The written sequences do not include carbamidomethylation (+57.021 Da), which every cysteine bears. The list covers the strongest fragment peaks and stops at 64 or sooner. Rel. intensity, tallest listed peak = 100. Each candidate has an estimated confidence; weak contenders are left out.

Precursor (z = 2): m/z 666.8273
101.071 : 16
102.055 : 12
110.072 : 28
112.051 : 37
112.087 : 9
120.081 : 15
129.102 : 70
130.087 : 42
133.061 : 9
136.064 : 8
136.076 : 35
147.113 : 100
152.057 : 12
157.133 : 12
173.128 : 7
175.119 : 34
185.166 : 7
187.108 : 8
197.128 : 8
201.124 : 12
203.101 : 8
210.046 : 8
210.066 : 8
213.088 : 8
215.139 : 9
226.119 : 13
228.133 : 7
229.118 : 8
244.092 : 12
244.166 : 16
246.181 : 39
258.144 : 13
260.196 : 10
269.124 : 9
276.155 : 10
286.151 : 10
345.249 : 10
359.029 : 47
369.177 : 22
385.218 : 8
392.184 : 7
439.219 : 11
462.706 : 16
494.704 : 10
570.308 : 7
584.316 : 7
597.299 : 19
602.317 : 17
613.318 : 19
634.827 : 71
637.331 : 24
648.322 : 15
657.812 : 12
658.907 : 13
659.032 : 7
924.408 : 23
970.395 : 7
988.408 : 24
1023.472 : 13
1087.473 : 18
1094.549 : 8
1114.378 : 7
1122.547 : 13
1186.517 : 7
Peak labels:
a1 102.055
immonium R-NH3 112.087
y1-H2O 129.102
y1-NH3 130.087
y1 147.113
y2 246.181
b2-NH3 269.124
b2 286.151
y3 345.249
b3 385.218
b8 2+ 494.704
b5 597.299
prec-CH4SO 2+ 634.827
b8-CH4SO 924.408
b8-H2O 970.395
b8 988.408
b9-CH4SO 1023.472
b9 1087.473
b10-CH4SO 1122.547
Proposed peptides:
1) ERVPDM[Oxidation]EDVVK: high
Mods: oxidation on M6
Molecular formula: C55H93N15O21S
Monoisotopic mass: 1331.6391 Da
Precursor error: +0.7 ppm
Share of listed intensity explained: 45%
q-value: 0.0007

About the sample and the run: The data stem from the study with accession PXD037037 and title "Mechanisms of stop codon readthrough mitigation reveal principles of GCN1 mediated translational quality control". Species in the dataset: Caenorhabditis elegans and Homo sapiens. Peptides were produced with trypsin as the protease. Peptides were fragmented with HCD and the spectra were recorded on Q Exactive HF.